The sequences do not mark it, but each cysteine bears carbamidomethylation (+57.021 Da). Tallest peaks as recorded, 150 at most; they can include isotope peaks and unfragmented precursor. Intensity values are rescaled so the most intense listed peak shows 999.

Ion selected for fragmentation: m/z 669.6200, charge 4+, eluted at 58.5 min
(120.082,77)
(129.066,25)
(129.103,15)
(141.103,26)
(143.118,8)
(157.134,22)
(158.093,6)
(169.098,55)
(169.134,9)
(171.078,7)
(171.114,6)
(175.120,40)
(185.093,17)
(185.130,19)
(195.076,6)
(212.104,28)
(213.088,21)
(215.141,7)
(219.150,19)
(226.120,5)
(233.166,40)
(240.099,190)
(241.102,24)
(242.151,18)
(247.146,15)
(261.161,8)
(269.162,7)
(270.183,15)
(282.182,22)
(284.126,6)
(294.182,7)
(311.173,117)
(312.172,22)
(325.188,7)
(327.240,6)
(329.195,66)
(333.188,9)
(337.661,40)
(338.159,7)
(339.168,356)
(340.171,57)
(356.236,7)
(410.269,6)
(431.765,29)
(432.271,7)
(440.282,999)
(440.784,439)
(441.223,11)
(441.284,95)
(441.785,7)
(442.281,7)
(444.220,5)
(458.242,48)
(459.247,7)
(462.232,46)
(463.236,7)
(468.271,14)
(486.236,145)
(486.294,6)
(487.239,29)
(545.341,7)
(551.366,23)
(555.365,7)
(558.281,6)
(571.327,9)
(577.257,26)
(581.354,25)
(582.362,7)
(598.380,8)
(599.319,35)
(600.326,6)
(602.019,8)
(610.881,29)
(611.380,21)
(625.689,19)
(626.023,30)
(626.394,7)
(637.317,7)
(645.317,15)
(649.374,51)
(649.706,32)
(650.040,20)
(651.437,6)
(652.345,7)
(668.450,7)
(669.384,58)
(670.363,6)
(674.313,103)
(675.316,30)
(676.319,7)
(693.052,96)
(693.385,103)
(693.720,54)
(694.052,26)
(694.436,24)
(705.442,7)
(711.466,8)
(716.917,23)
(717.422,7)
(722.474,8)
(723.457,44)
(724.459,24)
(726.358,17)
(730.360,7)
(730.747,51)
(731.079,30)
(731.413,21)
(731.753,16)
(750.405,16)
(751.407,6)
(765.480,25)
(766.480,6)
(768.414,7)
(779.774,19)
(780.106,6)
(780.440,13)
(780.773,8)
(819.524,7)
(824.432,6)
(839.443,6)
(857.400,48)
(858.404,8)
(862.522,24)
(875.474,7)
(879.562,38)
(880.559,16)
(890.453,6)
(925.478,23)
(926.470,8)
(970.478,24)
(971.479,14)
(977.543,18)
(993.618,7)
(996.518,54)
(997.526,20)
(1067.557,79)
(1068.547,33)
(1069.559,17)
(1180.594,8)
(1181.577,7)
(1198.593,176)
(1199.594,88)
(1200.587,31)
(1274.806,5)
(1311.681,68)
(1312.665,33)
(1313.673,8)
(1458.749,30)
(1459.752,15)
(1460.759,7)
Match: (pyro)-QQVFIMAATNRPDIIDPAILRPGR
Posterior probability: 90%
PTMs: cyclisation to pyroglutamate on the N-terminus; Formula: C119H195N35O33S; Monoisotopic mass: 2674.4377 Da; Precursor error: +4.9 ppm; Protein: Nuclear valosin-containing protein-like (NVL, O15381); Residues: 716-739; Observed mass: 2674.451 Da; Order taken from the database: Q1-Q2, T9-R11, P12-D13, I14-D16, P17-A18, L20-R21, P22-G23
Annotation: 120.08 immonium F; 141.10 int. PA-CO; 157.13 int. AI-CO; 158.09 y1-NH3; 169.10 int. PA; 175.12 y1; 185.09 int. PD-CO; 185.13 int. AI; 212.10 a2; 213.09 int. PD; 219.15 int. VF-CO; 233.17 int. FI-CO; 240.10 b2; 241.10 b2 iso1; 247.15 int. VF; 261.16 int. FI; 282.18 int. PAI; 284.13 int. DPA; 311.17 a3; 329.20 y3; 339.17 b3; 340.17 b3 iso1; 356.24 y6^2; 431.77 y8-NH3^2; 432.27 y8-NH3^2 iso1; 440.28 y8^2; 440.78 y8^2 iso1; 441.28 y8^2 iso2; 441.79 y8^2 iso3; 458.24 a4; 459.25 a4 iso1; 463.24 int. FIMA; 468.27 y4-NH3; 486.24 b4; 487.24 b4 iso1; 551.37 int. PAILR; 571.33 a5; 581.35 y5-NH3; 582.36 y5-NH3 iso1; 598.38 y5; 599.32 b5; 600.33 b5 iso1; 602.02 y16^3; 610.88 y11^2; 611.38 y11^2 iso1; 625.69 y17^3; 626.02 y17^3 iso1; 649.37 y18^3; 649.71 y18^3 iso1; 650.04 y18^3 iso2; 693.05 y19^3; 693.39 y19^3 iso1; 693.72 y19^3 iso2; 694.05 y19^3 iso3; 694.44 y6-NH3; 711.47 y6; 716.92 y13^2; 717.42 y13^2 iso1; 730.36 b6; 730.75 y20^3; 731.08 y20^3 iso1; 731.41 y20^3 iso2; 731.75 y20^3 iso3; 765.48 y7-NH3; 766.48 y7-NH3 iso1; 779.77 y21^3; 780.11 y21^3 iso1; 780.44 y21^3 iso2; 780.77 y21^3 iso3; 862.52 y8-NH3; 879.56 y8; 880.56 y8 iso1

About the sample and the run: Taxonomy: Homo sapiens. For digestion, trypsin was used. Fragmentation used: HCD.